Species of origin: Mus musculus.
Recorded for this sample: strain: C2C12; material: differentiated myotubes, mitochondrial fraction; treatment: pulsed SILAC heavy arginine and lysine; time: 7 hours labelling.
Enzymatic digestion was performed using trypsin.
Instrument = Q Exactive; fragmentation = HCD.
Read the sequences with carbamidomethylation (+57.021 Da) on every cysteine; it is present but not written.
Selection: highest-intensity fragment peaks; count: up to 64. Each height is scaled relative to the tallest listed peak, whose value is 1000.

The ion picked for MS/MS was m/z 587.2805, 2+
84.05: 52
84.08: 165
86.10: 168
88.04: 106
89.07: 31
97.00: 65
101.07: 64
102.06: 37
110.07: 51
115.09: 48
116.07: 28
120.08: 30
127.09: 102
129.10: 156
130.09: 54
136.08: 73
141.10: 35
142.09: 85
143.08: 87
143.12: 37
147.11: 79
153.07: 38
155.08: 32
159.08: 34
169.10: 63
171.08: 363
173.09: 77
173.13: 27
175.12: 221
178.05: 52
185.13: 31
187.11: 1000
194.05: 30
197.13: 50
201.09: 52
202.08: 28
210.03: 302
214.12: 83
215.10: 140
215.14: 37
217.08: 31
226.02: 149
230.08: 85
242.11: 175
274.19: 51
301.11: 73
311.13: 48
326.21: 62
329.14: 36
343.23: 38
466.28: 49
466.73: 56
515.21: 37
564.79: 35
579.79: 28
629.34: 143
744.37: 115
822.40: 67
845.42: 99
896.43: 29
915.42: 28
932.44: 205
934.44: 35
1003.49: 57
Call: (+27.99)-AAASTDYYKR, probability 85%
Mass error: +0.2 ppm
Matched intensity: 36%
Bonds covered: 7 of 9
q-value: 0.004
Organism: Mus musculus
Precursor neutral mass: 1172.546 Da
Residues whose order the peaks leave open: A1-A2, Y8-K9
Assigned peaks:
84.08 → immonium K-17
88.04 → immonium D
136.08 → immonium Y
143.08 → a2
153.07 → b2-18
171.08 → b2
175.12 → y1
214.12 → a3
242.11 → b3
311.13 → b4-18
329.14 → b4
466.28 → y3
466.73 → y7^2
629.34 → y4
744.37 → y5
845.42 → y6
915.42 → y7-17
932.44 → y7
1003.49 → y8